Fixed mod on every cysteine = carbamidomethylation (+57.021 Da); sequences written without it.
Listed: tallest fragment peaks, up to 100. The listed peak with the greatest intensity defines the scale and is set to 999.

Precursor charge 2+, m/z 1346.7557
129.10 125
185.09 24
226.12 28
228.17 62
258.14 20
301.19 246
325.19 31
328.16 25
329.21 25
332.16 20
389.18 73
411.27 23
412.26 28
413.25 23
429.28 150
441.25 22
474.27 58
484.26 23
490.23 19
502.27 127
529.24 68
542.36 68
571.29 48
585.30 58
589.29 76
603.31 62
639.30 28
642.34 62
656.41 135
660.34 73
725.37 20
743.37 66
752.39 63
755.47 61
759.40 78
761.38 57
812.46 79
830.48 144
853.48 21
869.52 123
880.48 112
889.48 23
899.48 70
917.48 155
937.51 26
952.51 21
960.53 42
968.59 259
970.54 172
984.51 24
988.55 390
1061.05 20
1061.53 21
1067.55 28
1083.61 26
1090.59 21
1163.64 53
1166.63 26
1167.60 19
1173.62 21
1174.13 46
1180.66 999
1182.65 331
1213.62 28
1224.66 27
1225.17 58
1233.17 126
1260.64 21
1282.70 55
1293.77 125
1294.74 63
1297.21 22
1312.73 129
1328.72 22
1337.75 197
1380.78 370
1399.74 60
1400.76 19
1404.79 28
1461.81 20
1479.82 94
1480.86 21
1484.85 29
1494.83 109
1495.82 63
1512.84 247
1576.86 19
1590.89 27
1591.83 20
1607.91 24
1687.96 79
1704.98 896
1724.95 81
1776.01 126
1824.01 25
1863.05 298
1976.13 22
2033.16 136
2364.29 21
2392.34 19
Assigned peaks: {"y1-H2O": 129.10, "int(PS)": 185.09, "int(PQ)": 226.12, "b2": 228.17, "int(GIS)": 258.14, "y3": 301.19, "int(PQV)": 325.19, "int(NVN)": 328.16, "b3": 329.21, "int(PSF)": 332.16, "int(PSFG)": 389.18, "y4-H2O": 411.27, "y4-NH3": 412.26, "int(NLKG)": 413.25, "y4": 429.28, "int(NVNL)": 441.25, "int(PSFGI)": 502.27, "y5": 542.36, "int(PSFGIS)": 589.29, "y6": 656.41, "y7": 755.47, "b8-H2O": 812.46, "b8": 830.48, "y8": 869.52, "b9-H2O": 899.48, "y9": 968.59, "b10-H2O": 970.54, "b10": 988.55, "b21-NH3++": 1067.55, "y10": 1083.61, "y21++": 1090.59, "y11-NH3": 1163.64, "y23-H2O++": 1173.62, "y23-NH3++": 1174.13, "y11": 1180.66, "y23++": 1182.65, "y24-NH3++": 1224.66, "b24++": 1225.17, "y24++": 1233.17, "y12": 1293.77, "b13-H2O": 1294.74, "y25++": 1297.21, "b13": 1312.73, "prec-H2O++": 1337.75, "y13": 1380.78, "b14": 1399.74, "a15": 1484.85, "b15-H2O": 1494.83, "b15-NH3": 1495.82, "b15": 1512.84, "y15-NH3": 1590.89, "y15": 1607.91, "y16-NH3": 1687.96, "y16": 1704.98, "b17": 1724.95, "y17": 1776.01, "b18": 1824.01, "y18": 1863.05, "y19": 1976.13, "y20": 2033.16, "y23": 2364.29, "b23": 2392.34}
Interpretation: VKTPSFGISAPQVSIPDVNVNLKGPK (prob. 99%)
Mods: none; Error: +0.3 ppm; Matched intensity: 82%; Source protein: Neuroblast differentiation-associated protein AHNAK (AHNAK, Q09666); Organism: Homo sapiens; Order not fixed by the main ion series: P4-S5, Q12-V13, P25-K26

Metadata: Sampled organism(s): Homo sapiens. Sample details: material: primary proximal tubular epithelial cells; method: SILAC spike-in (heavy reference), Q Exactive. The method of fragmentation was HCD.